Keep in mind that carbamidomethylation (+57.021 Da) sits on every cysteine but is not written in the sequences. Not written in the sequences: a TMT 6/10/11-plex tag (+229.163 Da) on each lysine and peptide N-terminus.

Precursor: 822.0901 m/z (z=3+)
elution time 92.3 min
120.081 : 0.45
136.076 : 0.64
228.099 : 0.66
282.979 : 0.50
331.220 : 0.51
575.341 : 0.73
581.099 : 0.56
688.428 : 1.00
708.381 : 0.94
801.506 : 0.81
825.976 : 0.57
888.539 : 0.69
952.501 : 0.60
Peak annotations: y6 at 708.38 | y8 at 952.50 | b1 at 331.22 | b3 at 575.34 | b4 at 688.43 | b5 at 801.51 | b6 at 888.54 | imm F at 120.08 | imm Y at 136.08
What it could be:
1. TPFLLSGTTYSDLMPHDLAR, probability 0.90
Modifications: only the fixed ones
Formula: C108[13C]4H175N26[15N]O33S
Monoisotopic mass: 2463.2671 Da
Precursor mass error: -7.5 ppm
Share of listed intensity explained: 74%
Bonds covered: 7 of 19
Protein match: Trifunctional enzyme subunit beta, mitochondrial (hadhb, Q7ZTH6)
Residues: 59-78
Neutral mass: 2463.248 Da
Stretches of unproven order: P2-F3, G7-D12, L13-M14, P15-R20

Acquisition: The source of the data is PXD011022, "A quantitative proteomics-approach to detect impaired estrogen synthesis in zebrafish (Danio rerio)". The material is from Danio rerio. Experimental condition: material: testis; time: 21 days exposure. Digestion enzyme: trypsin. MS/MS acquired on Q Exactive.